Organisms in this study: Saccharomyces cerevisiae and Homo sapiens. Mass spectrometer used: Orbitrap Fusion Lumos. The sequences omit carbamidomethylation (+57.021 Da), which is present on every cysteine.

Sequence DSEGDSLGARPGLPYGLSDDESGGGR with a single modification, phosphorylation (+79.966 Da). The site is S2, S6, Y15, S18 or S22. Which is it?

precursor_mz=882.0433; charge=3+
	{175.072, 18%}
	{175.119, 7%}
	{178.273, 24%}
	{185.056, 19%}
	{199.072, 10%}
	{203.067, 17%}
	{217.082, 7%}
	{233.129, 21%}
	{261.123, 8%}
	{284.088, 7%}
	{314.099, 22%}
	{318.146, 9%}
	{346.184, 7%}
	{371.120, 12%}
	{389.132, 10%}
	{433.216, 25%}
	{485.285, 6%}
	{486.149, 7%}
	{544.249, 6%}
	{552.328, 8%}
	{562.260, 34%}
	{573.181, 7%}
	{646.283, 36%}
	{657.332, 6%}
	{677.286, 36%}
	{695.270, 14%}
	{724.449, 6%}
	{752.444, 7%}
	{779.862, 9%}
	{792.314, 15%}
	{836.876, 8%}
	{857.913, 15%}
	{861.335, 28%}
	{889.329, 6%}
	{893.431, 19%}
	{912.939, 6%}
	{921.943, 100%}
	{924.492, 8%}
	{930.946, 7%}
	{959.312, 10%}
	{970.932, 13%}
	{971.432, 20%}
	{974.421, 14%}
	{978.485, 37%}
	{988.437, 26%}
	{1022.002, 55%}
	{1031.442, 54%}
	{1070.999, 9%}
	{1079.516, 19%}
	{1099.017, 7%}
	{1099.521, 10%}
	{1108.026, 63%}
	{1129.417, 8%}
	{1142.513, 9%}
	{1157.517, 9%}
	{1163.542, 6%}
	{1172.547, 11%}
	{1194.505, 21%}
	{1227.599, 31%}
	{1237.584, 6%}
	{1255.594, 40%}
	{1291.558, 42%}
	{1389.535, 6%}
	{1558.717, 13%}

The modification must be on S18, not on Y15, to fit y(9) at 959.312 and y(11) at 1129.417. Looking at y(5) at 433.216, y(6) at 562.260 and y(7) at 677.286, the match is with S18, not with S22. Compatible with y(13)^2 at 695.270, b(10) at 988.437 and b(13) at 1255.594: S18. Not compatible: S6. Modification site S18, peptide DSEGDSLGARPGLPYGLS[Phospho]DDESGGGR.

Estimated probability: 99%
Matched peaks:
* 175.072 = a(2)
* 175.119 = y(1)
* 185.056 = b(2)-H2O
* 199.072 = int. SE-H2O
* 203.067 = b(2)
* 217.082 = int. SE
* 233.129 = int. PY-CO
* 261.123 = int. PY
* 314.099 = b(3)-H2O
* 318.146 = int. PYG
* 346.184 = y(4)
* 371.120 = b(4)-H2O
* 389.132 = b(4)
* 433.216 = y(5)
* 486.149 = b(5)-H2O
* 544.249 = y(6)-H2O
* 562.260 = y(6)
* 573.181 = b(6)-H2O
* 646.283 = y(13)-H3PO4^2
* 677.286 = y(7)
* 695.270 = y(13)^2
* 779.862 = y(16)-H3PO4^2
* 792.314 = y(8)
* 857.913 = y(17)-H3PO4^2
* 861.335 = y(9)-H3PO4
* 893.431 = y(18)-H3PO4^2
* 921.943 = y(19)-H3PO4^2
* 959.312 = y(9)
* 970.932 = y(19)^2
* 971.432 = y(19)^2 M+1
* 974.421 = y(10)-H3PO4
* 978.485 = y(20)-H3PO4^2
* 988.437 = b(10)
* 1022.002 = y(21)-H3PO4^2
* 1031.442 = y(11)-H3PO4
* 1070.999 = y(21)^2
* 1079.516 = y(22)-H3PO4^2
* 1108.026 = y(23)-H3PO4^2
* 1129.417 = y(11)
* 1142.513 = b(12)
* 1172.547 = y(24)-H3PO4^2
* 1194.505 = y(12)-H3PO4
* 1227.599 = a(13)
* 1237.584 = b(13)-H2O
* 1255.594 = b(13)
* 1291.558 = y(13)-H3PO4
* 1389.535 = y(13)
* 1558.717 = y(16)-H3PO4